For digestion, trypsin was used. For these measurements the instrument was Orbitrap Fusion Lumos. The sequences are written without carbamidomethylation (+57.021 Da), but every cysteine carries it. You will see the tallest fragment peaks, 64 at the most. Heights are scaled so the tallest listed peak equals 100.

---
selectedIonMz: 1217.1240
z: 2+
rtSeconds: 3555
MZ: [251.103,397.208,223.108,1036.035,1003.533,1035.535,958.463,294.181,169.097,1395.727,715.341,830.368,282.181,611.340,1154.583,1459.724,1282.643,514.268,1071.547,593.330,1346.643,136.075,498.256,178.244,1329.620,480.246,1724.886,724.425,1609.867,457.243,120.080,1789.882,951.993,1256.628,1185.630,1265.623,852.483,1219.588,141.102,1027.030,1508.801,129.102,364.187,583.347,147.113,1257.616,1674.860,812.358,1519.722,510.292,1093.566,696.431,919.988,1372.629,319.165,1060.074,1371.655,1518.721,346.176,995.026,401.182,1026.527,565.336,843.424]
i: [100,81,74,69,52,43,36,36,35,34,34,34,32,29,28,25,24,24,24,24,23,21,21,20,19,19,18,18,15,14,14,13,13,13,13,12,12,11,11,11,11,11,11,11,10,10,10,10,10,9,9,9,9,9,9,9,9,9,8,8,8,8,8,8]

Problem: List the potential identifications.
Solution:
1) SYIPALDTLLQM[+15.9949]IKDSNGYFK | 0.99

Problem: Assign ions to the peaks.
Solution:
  251.103 b2
  397.208 int(PALD)
  223.108 a2
  1036.035 y18^2 isotope
  1003.533 y18-64^2
  1035.535 y18^2
  958.463 y8
  294.181 y2
  169.097 int(PA)
  1395.727 y12-64
  715.341 y6
  830.368 y7
  282.181 int(IPA)
  611.340 int(PALDTL)
  1154.583 y10-64
  1459.724 y12
  1282.643 y11-64
  514.268 y4
  1071.547 y9
  1346.643 y11
  136.075 Imm-Y
  498.256 int(PALDT)
  1329.620 y11-17
  1724.886 y15-64
  1609.867 y14-64
  457.243 y3
  120.080 Imm-F
  141.102 int(PA-28)
  1027.030 y18-18^2 isotope
  1508.801 y13-64
  129.102 y1-18
  364.187 b3
  147.113 y1
  812.358 y7-18
  346.176 b3-18
  1026.527 y18-18^2
  843.424 b8-18

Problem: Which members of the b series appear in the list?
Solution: b2 and b3.

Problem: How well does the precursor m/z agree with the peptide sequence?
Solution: The mass error is +1.5 ppm, as the calculated m/z is 1217.1222.

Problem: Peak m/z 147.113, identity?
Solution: mz=147.113; ion=y1; description=the last residue (K), charge 1+